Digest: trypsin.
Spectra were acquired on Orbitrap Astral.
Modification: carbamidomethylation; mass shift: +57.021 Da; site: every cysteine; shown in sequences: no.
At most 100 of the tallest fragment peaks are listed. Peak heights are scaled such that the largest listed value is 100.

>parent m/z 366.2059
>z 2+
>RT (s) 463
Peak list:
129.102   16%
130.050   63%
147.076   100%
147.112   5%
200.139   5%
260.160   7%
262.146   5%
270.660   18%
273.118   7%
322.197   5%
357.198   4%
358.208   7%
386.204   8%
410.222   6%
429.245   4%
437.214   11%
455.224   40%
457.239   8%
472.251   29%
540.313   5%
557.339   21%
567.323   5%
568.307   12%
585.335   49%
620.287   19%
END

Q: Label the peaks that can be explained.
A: {"130.050": "y1-NH3", "147.076": "y1", "200.139": "b2", "260.160": "y2", "273.118": "internal SAN", "357.198": "prec-H2O^2+", "358.208": "b4", "386.204": "internal SANI", "455.224": "b5-NH3", "472.251": "b5", "557.339": "a6", "567.323": "b6-H2O", "568.307": "b6-NH3", "585.335": "b6"}

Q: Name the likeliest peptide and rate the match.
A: KASANIQ (almost certain, 98%)

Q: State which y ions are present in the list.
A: y1 and y2.